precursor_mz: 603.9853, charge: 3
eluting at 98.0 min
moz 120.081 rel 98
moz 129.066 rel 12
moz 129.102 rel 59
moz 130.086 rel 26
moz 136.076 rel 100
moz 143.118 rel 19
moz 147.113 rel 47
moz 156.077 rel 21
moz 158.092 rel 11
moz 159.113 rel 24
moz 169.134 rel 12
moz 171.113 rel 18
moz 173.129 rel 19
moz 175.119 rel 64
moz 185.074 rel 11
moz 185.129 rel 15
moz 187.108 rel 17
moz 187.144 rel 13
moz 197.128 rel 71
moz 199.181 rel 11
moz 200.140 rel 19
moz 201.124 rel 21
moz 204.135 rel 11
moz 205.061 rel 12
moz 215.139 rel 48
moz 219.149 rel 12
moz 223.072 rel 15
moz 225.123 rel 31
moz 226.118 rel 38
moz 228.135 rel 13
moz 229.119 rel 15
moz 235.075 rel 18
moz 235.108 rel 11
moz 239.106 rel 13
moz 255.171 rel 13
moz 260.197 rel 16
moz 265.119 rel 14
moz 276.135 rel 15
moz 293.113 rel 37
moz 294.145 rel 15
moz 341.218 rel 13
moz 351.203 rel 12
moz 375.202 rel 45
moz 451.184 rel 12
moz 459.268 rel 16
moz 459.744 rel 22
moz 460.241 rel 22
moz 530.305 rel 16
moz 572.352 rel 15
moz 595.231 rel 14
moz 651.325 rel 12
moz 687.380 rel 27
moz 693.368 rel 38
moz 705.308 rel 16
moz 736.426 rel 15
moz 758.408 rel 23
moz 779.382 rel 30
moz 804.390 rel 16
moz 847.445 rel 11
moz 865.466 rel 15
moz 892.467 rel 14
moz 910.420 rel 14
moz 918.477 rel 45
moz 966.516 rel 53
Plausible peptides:
* IVHWDQLPQYQLNR, probability 90%
Elemental formula: C83H124N24O22; Calculated mass: 1808.9322 Da; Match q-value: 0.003; From protein: Ribosomal protein S6 kinase alpha-3 (RPS6KA3, P51812); Taxon: Homo sapiens; Specificity: one end was not made by the enzyme
Assigned peaks:
175.119  y1
530.305  y4
693.368  y5
918.477  y7
459.744  y7++
651.325  b5
779.382  b6
892.467  b7
158.092  y1-NH3
136.076  imm Y
460.241  y7++ isotope

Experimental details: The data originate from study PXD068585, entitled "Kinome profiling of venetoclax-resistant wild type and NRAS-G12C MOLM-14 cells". The sample was taken from Homo sapiens. The sample: strain: MOLM-14; material: cells; genotype: NRAS G12C; extract: multiplexed kinase inhibitor bead enrichment. enzyme=trypsin. Spectra were acquired by HCD fragmentation; the instrument was Q Exactive HF.